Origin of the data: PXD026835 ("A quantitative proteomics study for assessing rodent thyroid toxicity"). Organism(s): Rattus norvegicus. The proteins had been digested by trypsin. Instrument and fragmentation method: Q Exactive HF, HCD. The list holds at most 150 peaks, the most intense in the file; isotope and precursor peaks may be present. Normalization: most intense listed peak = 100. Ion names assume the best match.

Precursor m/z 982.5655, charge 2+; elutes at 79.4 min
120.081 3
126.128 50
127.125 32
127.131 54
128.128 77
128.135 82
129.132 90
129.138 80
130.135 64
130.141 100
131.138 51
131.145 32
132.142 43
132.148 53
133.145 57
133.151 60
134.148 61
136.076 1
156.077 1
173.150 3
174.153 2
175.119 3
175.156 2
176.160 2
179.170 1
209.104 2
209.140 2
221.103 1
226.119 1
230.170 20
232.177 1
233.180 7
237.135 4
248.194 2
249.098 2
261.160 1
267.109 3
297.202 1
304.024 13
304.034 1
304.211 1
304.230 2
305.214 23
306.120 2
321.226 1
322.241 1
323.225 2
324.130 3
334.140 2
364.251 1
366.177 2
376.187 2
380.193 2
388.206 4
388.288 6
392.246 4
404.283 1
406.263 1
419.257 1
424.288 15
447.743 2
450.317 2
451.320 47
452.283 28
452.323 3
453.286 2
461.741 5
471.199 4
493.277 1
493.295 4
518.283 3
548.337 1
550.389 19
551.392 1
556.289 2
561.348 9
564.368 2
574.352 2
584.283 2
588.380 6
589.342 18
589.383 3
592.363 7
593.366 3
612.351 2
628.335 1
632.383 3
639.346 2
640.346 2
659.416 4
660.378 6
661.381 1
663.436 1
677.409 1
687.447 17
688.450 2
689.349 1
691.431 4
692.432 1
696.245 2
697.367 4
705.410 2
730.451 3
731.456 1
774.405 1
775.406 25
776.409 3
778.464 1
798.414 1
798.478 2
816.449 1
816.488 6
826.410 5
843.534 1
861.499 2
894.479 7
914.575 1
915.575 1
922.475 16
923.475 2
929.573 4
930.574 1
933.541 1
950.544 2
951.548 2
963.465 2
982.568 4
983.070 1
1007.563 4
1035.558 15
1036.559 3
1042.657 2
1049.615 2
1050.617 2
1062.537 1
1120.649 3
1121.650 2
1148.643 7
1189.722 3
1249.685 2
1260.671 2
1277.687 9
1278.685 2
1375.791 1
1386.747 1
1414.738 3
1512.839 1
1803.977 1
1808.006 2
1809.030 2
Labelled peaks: 451.320 is y1 +K[TMTpro]; 550.389 is y2 +V; 687.447 is y3 +H; 816.488 is y4 +E; 929.573 is y5 +L; 1042.657 is y6 +L; 1189.722 is y7 +F; 1375.791 is y9 +AD; 1512.839 is y10 +H; 452.283 is b1 +[TMTpro]-F; 589.342 is b2 +H; 660.378 is b3 +A; 775.406 is b4 +D; 922.475 is b5 +F; 461.741 is b5 2+; 1035.558 is b6 +L; 518.283 is b6 2+; 1148.643 is b7 +L; 1277.687 is b8 +E; 639.346 is b8 2+; 1414.738 is b9 +H; 798.478 is y4-H2O; 424.288 is a1; 561.348 is a2; 632.383 is a3; 894.479 is a5; 1007.563 is a6; 1120.649 is a7; 1249.685 is a8; 1386.747 is a9; 982.568 is precursor 2+; 209.104 is internal HA; 209.140 is internal HV-CO; 237.135 is internal HV; 249.098 is internal EH-H2O; 261.160 is internal FL; 267.109 is internal EH; 324.130 is internal HAD; 334.140 is internal ADF; 366.177 is internal EHV; 376.187 is internal DFL; 380.193 is internal LEH; 471.199 is internal HADF; 493.277 is internal LLEH; 120.081 is immonium F; 305.214 is whole tag; 126.128 is tag reporter; 127.125 is tag reporter; 127.131 is tag reporter; 128.128 is tag reporter; 128.135 is tag reporter; 129.132 is tag reporter; 129.138 is tag reporter; 130.135 is tag reporter; 130.141 is tag reporter; 131.138 is tag reporter; 131.145 is tag reporter; 132.142 is tag reporter; 132.148 is tag reporter; 133.145 is tag reporter; 133.151 is tag reporter; 134.148 is tag reporter; 452.323 is y1 iso1; 453.286 is b1 iso1; 551.392 is y2 iso1; 661.381 is b3 iso1; 688.450 is y3 iso1; 776.409 is b4 iso1; 923.475 is b5 iso1; 930.574 is y5 iso1; 983.070 is precursor 2+ iso1; 1036.559 is b6 iso1; 1121.650 is a7 iso1; 1278.685 is b8 iso1
Sequences that fit:
1. [TMTpro]-FHADFLLEHVK[TMTpro] (99%)
Mods: a TMTpro tag on the N-terminus and a TMTpro tag on K11
Theoretical neutral mass: 1963.1177 Da
Precursor mass error: -0.6 ppm
Cleavages seen: 10 of 10
Taxon: Rattus norvegicus
Residues the ladder does not order: none